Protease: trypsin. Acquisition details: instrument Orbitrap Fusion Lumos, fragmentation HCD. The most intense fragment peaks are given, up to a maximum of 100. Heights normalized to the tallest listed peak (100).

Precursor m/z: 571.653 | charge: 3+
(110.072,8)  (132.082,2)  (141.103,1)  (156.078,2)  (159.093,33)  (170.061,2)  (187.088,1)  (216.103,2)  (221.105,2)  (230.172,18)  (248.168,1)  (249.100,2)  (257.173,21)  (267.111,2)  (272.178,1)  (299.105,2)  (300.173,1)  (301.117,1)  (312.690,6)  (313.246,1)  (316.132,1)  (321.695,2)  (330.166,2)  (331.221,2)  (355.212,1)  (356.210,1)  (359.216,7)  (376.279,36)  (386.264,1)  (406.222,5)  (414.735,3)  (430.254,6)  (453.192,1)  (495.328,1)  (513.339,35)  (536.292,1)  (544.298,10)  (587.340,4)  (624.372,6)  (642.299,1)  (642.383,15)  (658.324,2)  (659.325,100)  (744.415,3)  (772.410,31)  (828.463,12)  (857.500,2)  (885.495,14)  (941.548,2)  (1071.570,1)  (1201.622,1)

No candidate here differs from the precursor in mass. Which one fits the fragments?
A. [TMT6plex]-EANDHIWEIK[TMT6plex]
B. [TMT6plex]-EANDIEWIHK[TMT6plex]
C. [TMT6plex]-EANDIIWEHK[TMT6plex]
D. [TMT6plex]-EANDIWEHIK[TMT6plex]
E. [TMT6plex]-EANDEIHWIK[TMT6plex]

C
The b and y ion matches total 5 for A, 9 for B, 15 for C, 7 for D and 5 for E.

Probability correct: 0.99
Fragment matches:
* 110.072 = imm(H)
* 159.093 = imm(W)
* 230.172 = whole tag
* 249.100 = int. EH-18
* 257.173 = y2^2
* 267.111 = int. EH
* 272.178 = int. IW-28
* 300.173 = int. IW
* 301.117 = int. AND
* 312.690 = y3-18^2
* 316.132 = int. WE
* 321.695 = y3^2
* 331.221 = a1
* 359.216 = b1
* 376.279 = y1
* 406.222 = y4-17^2
* 414.735 = y4^2
* 430.254 = b2
* 453.192 = int. WEH
* 495.328 = y2-18
* 513.339 = y2
* 544.298 = b3
* 624.372 = y3-18
* 642.299 = b4-17
* 642.383 = y3
* 659.325 = b4
* 744.415 = a5
* 772.410 = b5
* 828.463 = y4
* 857.500 = a6
* 885.495 = b6
* 941.548 = y5
* 1071.570 = b7